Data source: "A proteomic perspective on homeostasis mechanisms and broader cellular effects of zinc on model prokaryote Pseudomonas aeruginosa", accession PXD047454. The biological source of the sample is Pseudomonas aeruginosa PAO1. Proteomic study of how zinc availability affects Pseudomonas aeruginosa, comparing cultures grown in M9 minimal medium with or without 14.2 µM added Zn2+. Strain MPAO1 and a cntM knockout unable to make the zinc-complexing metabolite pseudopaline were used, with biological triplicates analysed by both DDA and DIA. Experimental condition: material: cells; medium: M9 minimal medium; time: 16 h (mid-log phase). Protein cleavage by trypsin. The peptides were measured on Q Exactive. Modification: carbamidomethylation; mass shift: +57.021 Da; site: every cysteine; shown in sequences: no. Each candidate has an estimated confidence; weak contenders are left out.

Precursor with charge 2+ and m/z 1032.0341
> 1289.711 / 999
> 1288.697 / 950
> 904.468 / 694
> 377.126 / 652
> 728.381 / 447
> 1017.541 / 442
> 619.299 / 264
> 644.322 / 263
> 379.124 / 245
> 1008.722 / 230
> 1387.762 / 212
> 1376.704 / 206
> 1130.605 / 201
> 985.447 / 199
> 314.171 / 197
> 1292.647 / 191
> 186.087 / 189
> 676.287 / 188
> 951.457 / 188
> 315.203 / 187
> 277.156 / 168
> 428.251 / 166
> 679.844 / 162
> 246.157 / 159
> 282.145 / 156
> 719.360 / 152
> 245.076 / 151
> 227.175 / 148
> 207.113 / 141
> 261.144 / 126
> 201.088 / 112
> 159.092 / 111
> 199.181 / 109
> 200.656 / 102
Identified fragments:
mz,ion
619.299,y6
904.468,y9 +TAL
1017.541,y10 +I
1130.605,y11 +L
1288.697,y13 +GT
1387.762,y14 +V
676.287,b6
1289.711,y13 M+1
Putative IDs:
#1 MLSSQEVGTLITALGCGIGR, probability 90%
Modified residues: only the fixed ones
Formula: C86H151N25O29S2
Calculated monoisotopic mass: 2062.0551 Da
Error: -0.7 ppm
Explained intensity: 43%
Bond coverage: 6 of 19
Species: Pseudomonas aeruginosa
Measured neutral mass: 2062.054 Da
Residues the ladder does not order: M1-E6, G8-T9, T12-L14, G15-R20